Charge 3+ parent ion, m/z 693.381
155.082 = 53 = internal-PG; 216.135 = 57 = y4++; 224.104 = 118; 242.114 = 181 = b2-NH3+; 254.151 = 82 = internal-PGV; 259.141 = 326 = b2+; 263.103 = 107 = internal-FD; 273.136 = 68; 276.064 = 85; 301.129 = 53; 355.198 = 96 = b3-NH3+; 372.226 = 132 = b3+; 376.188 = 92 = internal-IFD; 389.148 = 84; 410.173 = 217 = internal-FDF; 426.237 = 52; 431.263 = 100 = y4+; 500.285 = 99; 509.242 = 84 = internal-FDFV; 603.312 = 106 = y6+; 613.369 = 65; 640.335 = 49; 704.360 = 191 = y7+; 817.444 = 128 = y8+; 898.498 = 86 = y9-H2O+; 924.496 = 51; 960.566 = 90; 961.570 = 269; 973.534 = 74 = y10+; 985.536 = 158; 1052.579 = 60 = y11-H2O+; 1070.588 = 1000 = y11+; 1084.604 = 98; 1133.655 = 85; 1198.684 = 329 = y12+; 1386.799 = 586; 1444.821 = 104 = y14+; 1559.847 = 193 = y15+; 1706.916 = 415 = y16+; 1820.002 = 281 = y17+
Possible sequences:
1) SK[+43.0058]IFDFVKPGVITGDGVQK - fairly high
Mods: carbamylation on K2; Bond coverage: 11 of 18; Protein: Fructose-bisphosphate aldolase (fbaA, A0A7H8UE47); Species: Enterobacter cloacae; Neutral mass: 2077.121 Da; Residues the ladder does not order: S1-K2, F6-V7, G10-V11, G14-D15, G16-K19

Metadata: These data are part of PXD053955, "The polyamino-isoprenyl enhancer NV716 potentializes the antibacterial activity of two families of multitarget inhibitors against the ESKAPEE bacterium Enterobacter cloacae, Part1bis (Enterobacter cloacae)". Sample species: Enterobacter cloacae. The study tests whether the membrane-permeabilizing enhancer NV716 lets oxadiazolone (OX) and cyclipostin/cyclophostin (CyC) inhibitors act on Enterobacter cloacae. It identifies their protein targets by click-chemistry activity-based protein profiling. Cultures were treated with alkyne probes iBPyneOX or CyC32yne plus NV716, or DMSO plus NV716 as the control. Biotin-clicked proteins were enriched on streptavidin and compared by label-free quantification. Sample details: strain: ATCC 23355; material: cell lysate; extract: streptavidin enrichment of click-labelled proteins. For digestion, trypsin was used. Instrument used: Q Exactive Plus. The software merged each recognised isotope cluster into one peak at charge 1.